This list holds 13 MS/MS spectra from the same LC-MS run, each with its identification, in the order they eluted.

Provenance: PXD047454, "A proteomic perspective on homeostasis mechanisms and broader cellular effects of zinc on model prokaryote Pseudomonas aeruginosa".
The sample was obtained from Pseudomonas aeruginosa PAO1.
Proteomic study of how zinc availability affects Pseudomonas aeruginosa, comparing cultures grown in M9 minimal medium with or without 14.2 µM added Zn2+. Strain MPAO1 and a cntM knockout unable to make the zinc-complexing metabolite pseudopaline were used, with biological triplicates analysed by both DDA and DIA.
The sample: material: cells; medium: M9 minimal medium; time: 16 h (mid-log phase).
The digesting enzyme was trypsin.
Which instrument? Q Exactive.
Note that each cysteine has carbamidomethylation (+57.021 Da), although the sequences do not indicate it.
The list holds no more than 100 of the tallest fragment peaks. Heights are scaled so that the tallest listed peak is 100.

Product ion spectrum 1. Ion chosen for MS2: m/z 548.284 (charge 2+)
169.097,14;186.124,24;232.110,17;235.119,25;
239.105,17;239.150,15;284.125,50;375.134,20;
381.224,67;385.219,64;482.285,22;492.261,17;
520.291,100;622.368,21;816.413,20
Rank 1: VDCVIQPHK 90%
Modifications: only the fixed ones
Intensity explained: 25%
Residues whose order the peaks leave open: V1-C3, I5-Q6, P7-K9
Identified fragments: 375.134 [b3], 381.224 [y3], 492.261 [y4-NH3], 622.368 [y5]

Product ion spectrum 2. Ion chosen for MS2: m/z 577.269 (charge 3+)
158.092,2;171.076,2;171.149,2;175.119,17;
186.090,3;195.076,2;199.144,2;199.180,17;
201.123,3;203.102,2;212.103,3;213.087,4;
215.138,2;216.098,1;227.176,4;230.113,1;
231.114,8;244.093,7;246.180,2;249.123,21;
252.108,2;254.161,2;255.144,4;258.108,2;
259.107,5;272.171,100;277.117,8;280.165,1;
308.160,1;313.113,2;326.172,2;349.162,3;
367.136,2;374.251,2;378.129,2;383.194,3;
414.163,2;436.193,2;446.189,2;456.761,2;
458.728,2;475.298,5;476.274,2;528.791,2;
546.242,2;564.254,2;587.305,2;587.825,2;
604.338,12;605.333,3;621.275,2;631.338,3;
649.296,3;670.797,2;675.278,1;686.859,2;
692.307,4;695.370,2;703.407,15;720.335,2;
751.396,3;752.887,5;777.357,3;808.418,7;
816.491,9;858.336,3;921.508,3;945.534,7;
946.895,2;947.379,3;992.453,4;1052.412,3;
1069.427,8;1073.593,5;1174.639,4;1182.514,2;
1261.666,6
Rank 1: EFLPNHSQGAFDDPR 99%
Modifications: none
Intensity explained: 49%
Residues whose order the peaks leave open: E1-F2, P4-H6, S7-Q8, F11-D13
Identified fragments: 158.092 [y1-NH3], 175.119 [y1], 212.103 [internal PN], 213.087 [internal DP], 216.098 [internal SQ], 249.123 [a2], 252.108 [internal NH], 254.161 [y2-H2O], 255.144 [y2-NH3], 259.107 [b2-H2O], 272.171 [y2], 277.117 [b2], 349.162 [internal PNH], 378.129 [internal FDD], 436.193 [internal PNHS], 564.254 [internal PNHSQ], 621.275 [internal PNHSQG], 649.296 [y5], 670.797 [y12^2], 720.335 [y6], 777.357 [y7], 992.453 [y9]
Further peaks fit a co-eluting peptide: LIDQSTQEIVETAKR (3+), giving 227.176 [b2], 374.251 [y3], 475.298 [y4], 604.338 [y5], 703.407 [y6], 816.491 [y7], 945.534 [y8], 1073.593 [y9], 1174.639 [y10]

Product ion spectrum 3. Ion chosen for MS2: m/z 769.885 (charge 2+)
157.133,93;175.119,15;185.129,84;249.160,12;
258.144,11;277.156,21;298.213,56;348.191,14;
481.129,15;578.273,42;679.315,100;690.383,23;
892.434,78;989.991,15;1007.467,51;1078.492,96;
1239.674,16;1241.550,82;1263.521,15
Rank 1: AILYADNVTGSMQR 99%
Modifications: none
Intensity explained: 90%
Residues whose order the peaks leave open: A1-I2, N7-V8, G10-Q13
Identified fragments: 157.133 [a2], 175.119 [y1], 185.129 [b2], 249.160 [internal LY-CO], 258.144 [internal VTG], 277.156 [internal LY], 298.213 [b3], 348.191 [internal LYA], 578.273 [y5], 679.315 [y6], 892.434 [y8], 1007.467 [y9], 1078.492 [y10], 1241.550 [y11]

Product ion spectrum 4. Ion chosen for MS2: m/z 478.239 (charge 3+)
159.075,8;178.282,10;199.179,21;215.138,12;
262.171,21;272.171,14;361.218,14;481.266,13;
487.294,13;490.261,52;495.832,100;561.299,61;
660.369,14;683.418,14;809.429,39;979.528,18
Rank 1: DSAAQAASAVAESVR 90%
Modifications: none
Intensity explained: 33%
Residues whose order the peaks leave open: D1-A9, S13-R15
Identified fragments: 361.218 [y3], 490.261 [y4], 561.299 [y5], 660.369 [y6]

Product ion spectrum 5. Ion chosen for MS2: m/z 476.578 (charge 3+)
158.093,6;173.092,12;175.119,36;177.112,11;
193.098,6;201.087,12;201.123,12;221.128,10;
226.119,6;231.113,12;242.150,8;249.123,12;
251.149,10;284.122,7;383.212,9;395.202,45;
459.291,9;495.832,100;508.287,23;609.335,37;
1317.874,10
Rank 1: AETFLQETIGYR 90%
Modifications: none
Intensity explained: 56%
Residues whose order the peaks leave open: A1-E2, T3-E7, G10-Y11
Identified fragments: 158.093 [y1-NH3], 173.092 [a2], 175.119 [y1], 201.087 [b2], 221.128 [internal TF-CO], 231.113 [internal TF-H2O], 242.150 [internal LQ], 249.123 [internal TF], 284.122 [b3-H2O], 395.202 [y3], 508.287 [y4], 609.335 [y5]

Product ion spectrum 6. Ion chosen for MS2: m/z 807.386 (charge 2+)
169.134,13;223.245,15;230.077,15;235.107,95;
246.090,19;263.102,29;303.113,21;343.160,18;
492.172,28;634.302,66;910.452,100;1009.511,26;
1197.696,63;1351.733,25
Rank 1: DFNDLVYLTQEEK 90%
Modifications: none
Intensity explained: 71%
Residues whose order the peaks leave open: D1-F2, N3-D4, Y7-L8, T9-K13
Identified fragments: 230.077 [internal ND], 235.107 [a2], 263.102 [b2], 343.160 [internal NDL], 492.172 [b4], 634.302 [y5], 910.452 [y7], 1009.511 [y8]

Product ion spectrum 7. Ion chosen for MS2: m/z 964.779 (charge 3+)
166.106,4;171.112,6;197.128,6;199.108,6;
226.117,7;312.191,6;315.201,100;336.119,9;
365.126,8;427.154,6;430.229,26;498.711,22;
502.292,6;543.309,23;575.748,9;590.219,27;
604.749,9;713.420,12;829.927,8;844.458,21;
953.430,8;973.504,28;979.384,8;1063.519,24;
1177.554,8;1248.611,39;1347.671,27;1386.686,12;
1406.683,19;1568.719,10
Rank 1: QGSGNYGFNAATGVYGDM(ox)IEMGILDPAK 90%
Modifications: oxidation on M18
Intensity explained: 55%
Residues whose order the peaks leave open: Q1-V14, Y15-I19, G22-I23, P26-K28
Identified fragments: 171.112 [internal GI], 315.201 [y3], 336.119 [internal YGD], 427.154 [b5-NH3], 430.229 [y4], 543.309 [y5], 590.219 [b6-NH3], 713.420 [y7], 844.458 [y8], 973.504 [y9], 979.384 [b10-NH3], 1568.719 [y14]

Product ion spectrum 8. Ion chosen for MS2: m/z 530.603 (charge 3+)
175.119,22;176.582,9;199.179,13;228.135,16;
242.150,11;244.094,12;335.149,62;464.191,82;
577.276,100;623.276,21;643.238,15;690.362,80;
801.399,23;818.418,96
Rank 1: GSTGENLLQLLECR 90%
Modifications: only the fixed ones
Intensity explained: 90%
Residues whose order the peaks leave open: G1-L8
Identified fragments: 175.119 [y1], 228.135 [internal NL], 242.150 [internal LQ], 244.094 [internal EN], 335.149 [y2], 464.191 [y3], 577.276 [y4], 690.362 [y5], 801.399 [y6-NH3], 818.418 [y6]

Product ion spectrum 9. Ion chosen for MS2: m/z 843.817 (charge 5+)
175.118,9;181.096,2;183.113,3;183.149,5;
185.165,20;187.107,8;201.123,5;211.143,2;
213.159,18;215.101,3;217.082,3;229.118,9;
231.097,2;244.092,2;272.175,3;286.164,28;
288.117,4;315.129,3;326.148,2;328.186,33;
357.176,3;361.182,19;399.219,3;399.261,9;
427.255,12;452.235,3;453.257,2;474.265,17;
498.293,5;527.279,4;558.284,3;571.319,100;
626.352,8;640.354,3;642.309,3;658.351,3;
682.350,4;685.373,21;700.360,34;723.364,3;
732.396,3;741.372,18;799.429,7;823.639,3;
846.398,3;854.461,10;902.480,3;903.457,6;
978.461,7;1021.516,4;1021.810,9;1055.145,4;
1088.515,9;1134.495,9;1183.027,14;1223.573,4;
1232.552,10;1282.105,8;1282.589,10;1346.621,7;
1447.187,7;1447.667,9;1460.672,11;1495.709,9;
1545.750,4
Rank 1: LVDVAQDLVVTEIDCGTEHGLLM(ox)SPHIEGGDVVEPLGER 90%
Modifications: oxidation on M23
Intensity explained: 68%
Residues whose order the peaks leave open: L1-V2, V9-E12, I13-V32, G37-E38
Identified fragments: 175.118 [y1], 181.096 [y3^2], 183.113 [internal VT-H2O], 183.149 [internal PL-CO], 185.165 [a2], 187.107 [internal VD-CO], 201.123 [internal VT], 211.143 [internal PL], 213.159 [b2], 215.101 [internal VD], 229.118 [internal DL], 231.097 [internal TE], 244.092 [internal QD], 286.164 [y5^2], 288.117 [internal GTE], 315.129 [internal AQD], 328.186 [b3], 357.176 [internal QDL], 361.182 [y3], 399.261 [a4], 427.255 [b4], 474.265 [y4], 498.293 [b5], 571.319 [y5], 626.352 [b6], 682.350 [y6-H2O], 700.360 [y6], 723.364 [b7-H2O], 741.372 [b7], 799.429 [y7], 854.461 [b8], 978.461 [y27^3]

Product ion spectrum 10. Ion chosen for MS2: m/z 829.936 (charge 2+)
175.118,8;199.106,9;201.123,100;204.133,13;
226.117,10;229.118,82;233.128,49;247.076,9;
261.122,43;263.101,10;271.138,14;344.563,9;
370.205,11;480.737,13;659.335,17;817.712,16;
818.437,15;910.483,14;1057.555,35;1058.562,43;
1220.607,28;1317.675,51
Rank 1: DIIPYFTDTYLLGK 90%
Modifications: none
Intensity explained: 79%
Residues whose order the peaks leave open: D1-I2, T7-L12, G13-K14
Identified fragments: 201.123 [a2], 204.133 [y2], 229.118 [b2], 233.128 [internal PY-CO], 261.122 [internal PY], 659.335 [y11^2], 910.483 [y8], 1057.555 [y9], 1058.562 [y9 M+1], 1220.607 [y10], 1317.675 [y11]

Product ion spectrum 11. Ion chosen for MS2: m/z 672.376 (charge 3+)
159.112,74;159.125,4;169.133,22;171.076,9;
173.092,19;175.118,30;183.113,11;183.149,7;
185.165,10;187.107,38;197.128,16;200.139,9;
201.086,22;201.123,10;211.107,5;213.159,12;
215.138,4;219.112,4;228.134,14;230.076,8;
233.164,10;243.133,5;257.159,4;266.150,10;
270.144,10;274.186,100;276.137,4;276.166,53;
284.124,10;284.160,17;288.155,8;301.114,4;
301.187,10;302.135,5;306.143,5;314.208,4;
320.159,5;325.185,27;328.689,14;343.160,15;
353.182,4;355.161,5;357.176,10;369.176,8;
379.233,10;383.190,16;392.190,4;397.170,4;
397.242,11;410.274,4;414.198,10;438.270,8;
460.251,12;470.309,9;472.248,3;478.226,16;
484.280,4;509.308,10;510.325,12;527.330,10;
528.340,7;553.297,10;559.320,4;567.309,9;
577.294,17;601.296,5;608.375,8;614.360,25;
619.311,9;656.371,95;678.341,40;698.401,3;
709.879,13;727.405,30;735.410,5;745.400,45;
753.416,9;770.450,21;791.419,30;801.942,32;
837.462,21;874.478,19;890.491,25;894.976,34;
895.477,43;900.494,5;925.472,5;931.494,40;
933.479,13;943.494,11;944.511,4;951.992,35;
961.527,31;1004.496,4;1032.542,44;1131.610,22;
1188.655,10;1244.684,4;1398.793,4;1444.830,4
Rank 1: SVTSPVSLIVTGFAPVADVR 99%
Modifications: none
Intensity explained: 41%
Residues whose order the peaks leave open: S1-V2, S4-V6, S7-L8, A17-D18
Identified fragments: 159.112 [a2], 175.118 [y1], 187.107 [b2], 257.159 [y2-NH3], 266.150 [internal SPV-H2O], 270.144 [b3-H2O], 274.186 [y2], 284.160 [internal SPV], 288.155 [b3], 306.143 [internal TGF], 314.208 [internal SLI], 328.689 [y6^2], 357.176 [b4-H2O], 383.190 [internal PVAD], 397.242 [internal PVSL], 460.251 [y4], 510.325 [internal PVSLI], 553.297 [b6-H2O], 559.320 [y5], 656.371 [y6], 727.405 [y7], 753.416 [b8-H2O], 874.478 [y8], 931.494 [y9], 1032.542 [y10], 1131.610 [y11], 1244.684 [y12], 1444.830 [y14]
Further peaks fit a co-eluting peptide: AETAFVPLNIAVLTVSDTR (3+), giving 201.086 [b2], 276.166 [y2], 302.135 [b3], 478.226 [y4], 577.294 [y5], 619.311 [b6], 678.341 [y6], 791.419 [y7], 890.491 [y8], 961.527 [y9], 1188.655 [y11], 1398.793 [y13]

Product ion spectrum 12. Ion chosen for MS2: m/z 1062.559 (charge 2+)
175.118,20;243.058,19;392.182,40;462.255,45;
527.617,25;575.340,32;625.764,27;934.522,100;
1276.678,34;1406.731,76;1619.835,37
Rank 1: IDYLGGVMNNLPYVLSVEK 90%
Modifications: none
Intensity explained: 73%
Residues whose order the peaks leave open: I1-Y3, G5-V7, M8-L11, P12-V14, S16-K19
Identified fragments: 392.182 [b3], 462.255 [y4], 575.340 [y5], 934.522 [y8], 1406.731 [y12], 1619.835 [y15]

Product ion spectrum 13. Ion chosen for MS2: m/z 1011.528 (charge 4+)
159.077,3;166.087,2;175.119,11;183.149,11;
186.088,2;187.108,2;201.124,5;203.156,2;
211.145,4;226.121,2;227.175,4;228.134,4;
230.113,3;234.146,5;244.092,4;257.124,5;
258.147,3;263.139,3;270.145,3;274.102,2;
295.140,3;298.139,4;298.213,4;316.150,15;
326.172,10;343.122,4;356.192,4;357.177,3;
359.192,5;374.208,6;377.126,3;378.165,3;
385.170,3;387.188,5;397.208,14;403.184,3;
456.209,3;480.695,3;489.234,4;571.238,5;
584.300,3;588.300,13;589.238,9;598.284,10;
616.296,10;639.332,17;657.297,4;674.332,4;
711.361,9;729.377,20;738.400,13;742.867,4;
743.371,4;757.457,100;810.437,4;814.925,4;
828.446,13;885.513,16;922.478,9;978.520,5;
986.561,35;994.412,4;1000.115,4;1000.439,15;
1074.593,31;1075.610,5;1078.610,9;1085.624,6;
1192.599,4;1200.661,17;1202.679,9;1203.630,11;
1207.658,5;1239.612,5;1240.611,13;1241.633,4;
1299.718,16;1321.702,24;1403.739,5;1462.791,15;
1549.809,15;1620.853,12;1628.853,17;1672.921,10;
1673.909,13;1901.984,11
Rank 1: SAVTEGALVTNGQANAMATVQQLDPIYVDVTQPSTALLR 90%
Modifications: none
Intensity explained: 49%
Residues whose order the peaks leave open: S1-A2, E5-A7, T10-D24, P25-I26, P33-L38
Identified fragments: 159.077 [b2], 175.119 [y1], 257.124 [internal GQA], 258.147 [b3], 298.139 [internal DVT-H2O], 298.213 [internal ALL], 316.150 [internal DVT], 326.172 [internal LDP], 356.192 [internal VQQ], 357.177 [internal QLD], 359.192 [b4], 374.208 [internal PIY], 378.165 [internal YVD], 387.188 [internal VTEG], 489.234 [internal DPIY], 588.300 [a7], 598.284 [b7-H2O], 616.296 [b7], 711.361 [b8-H2O], 729.377 [b8], 757.457 [y7], 810.437 [b9-H2O], 828.446 [b9], 885.513 [y8], 986.561 [y9], 1085.624 [y10], 1200.661 [y11], 1299.718 [y12], 1462.791 [y13], 1672.921 [y15]